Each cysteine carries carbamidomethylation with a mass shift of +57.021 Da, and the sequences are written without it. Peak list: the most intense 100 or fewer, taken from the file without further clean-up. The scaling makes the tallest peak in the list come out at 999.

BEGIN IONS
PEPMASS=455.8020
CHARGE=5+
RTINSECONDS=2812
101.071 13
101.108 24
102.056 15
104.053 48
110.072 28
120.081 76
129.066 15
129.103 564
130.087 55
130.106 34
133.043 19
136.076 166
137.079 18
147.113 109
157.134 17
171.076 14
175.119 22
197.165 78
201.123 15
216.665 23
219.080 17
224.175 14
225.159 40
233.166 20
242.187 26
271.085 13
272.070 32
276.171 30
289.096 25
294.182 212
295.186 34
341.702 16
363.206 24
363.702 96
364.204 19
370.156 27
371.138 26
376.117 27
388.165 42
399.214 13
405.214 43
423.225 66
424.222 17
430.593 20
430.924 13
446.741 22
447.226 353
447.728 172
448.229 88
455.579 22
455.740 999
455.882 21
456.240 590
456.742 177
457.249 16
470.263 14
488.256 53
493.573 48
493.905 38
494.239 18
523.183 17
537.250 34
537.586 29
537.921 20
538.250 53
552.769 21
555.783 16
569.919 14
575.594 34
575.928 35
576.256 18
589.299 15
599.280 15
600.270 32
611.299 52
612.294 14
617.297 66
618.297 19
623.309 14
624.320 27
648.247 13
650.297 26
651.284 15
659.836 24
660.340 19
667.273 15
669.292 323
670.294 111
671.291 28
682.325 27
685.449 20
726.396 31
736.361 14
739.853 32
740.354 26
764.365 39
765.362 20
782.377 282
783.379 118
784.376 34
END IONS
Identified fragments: y1+ +R at 175.119; y4+ +YLC at 611.299; y5+ +A at 682.325; y9++ at 555.783; y10++ +H at 624.320; y11++ +A at 659.836; y12++ +C at 739.853; y12+++ at 493.573; y13+++ +M at 537.250; y14+++ +D at 575.594; b2+ +QC at 289.096; b3+ +V at 388.165; b2-H2O+ at 271.085; b2-NH3+ at 272.070; b3-H2O+ at 370.156; b3-NH3+ at 371.138; b5-H2O+ at 648.247; a1+ at 101.071; imm. K at 101.108; imm. M at 104.053; imm. H at 110.072; imm. C(cam) at 133.043; imm. Y at 136.076; imm. Y isotope at 137.079; y12+++ isotope at 493.905; y12+++ 2nd isotope at 494.239; y13+++ isotope at 537.586; y13+++ 2nd isotope at 537.921; y14+++ isotope at 575.928; y11++ isotope at 660.340; y12++ isotope at 740.354
Best candidate: QCVYDMCAHKGDKAYLCR
Conf.: near certain, 99%
Formula: C94H147N29O29S4 | Monoisotopic mass: 2273.9802 Da | Cleavages seen: 11 of 17 | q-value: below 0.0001 | From protein: Mucin-2 (Fcgbp, E9Q9C6) | Organism: Mus musculus | Order not fixed by the main ion series: Q1-C2, K10-K13, Y15-C17
Apparently also in the isolation window: KIMDEFK, charge 2, m/z 455.74; its peaks: y1+ at 147.113; b2+ at 242.187; y2+ at 294.182; y3+ at 423.225; b4+ at 488.256; y4+ at 538.250; b5+ at 617.297; y5+ at 669.292; b6+ at 764.365; y6+ at 782.377

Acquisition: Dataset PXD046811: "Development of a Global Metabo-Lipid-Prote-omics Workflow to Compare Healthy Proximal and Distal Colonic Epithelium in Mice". The sample was obtained from Mus musculus. Experimental condition: genotype: wild type; health: healthy. Proteolysis was carried out with trypsin. Spectra were recorded on Q Exactive HF-X using HCD fragmentation.